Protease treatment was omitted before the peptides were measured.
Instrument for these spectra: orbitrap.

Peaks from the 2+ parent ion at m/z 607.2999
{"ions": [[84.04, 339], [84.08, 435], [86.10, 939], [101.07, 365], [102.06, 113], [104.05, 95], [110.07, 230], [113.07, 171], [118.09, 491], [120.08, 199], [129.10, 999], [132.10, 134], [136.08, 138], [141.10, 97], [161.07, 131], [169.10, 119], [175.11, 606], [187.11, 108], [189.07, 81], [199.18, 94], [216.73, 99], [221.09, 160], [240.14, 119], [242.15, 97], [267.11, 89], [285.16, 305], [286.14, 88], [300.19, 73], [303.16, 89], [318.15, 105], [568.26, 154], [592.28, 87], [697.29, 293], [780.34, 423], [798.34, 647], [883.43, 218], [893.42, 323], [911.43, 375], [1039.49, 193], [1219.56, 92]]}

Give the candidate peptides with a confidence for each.
GMLEHETIQGV (high)

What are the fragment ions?
immonium E-H2O at 84.04 | immonium L/I at 86.10 | immonium Q at 101.07 | immonium E at 102.06 | immonium M at 104.05 | immonium H at 110.07 | y(1) at 118.09 | a(2) at 161.07 | y(2) at 175.11 | b(2) at 189.07 | IQ internal at 242.15 | EH internal at 267.11 | y(3)-H2O at 285.16 | y(3)-NH3 at 286.14 | y(3) at 303.16 | b(5) at 568.26 | b(6) at 697.29 | b(7)-H2O at 780.34 | b(7) at 798.34 | b(8)-H2O at 893.42 | b(8) at 911.43 | b(9) at 1039.49